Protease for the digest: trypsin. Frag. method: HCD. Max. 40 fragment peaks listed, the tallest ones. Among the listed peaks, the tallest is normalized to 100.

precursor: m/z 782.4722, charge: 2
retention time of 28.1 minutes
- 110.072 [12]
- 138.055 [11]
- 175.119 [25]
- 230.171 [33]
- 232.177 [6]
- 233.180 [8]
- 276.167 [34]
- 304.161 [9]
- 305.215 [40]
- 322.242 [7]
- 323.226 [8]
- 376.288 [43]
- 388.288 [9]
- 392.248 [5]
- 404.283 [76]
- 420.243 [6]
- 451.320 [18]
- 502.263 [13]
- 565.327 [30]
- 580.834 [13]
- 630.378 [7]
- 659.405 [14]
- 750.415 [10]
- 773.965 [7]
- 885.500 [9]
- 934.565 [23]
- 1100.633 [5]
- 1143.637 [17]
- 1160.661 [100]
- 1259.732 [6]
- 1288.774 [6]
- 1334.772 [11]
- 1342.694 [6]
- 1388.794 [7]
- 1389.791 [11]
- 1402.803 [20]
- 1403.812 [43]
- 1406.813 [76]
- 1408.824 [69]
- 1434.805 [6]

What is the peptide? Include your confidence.
[+304.2071]-VPEK[+304.2071]PETR (0.95)

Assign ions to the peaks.
y1+: 175.119
y2+: 276.167
y4+: 502.263
y5+: 934.565
y7+: 1160.661
y7++: 580.834
b1+: 404.283
b3+: 630.378
b6+: 1288.774
y7-NH3+: 1143.637
a1+: 376.288
precursor-NH3++: 773.965
int PEK[+304.2071]: 659.405
int PEK[+304.2071]PE: 885.500
cleaved tag: 305.215

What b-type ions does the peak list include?
b1, b3 and b6.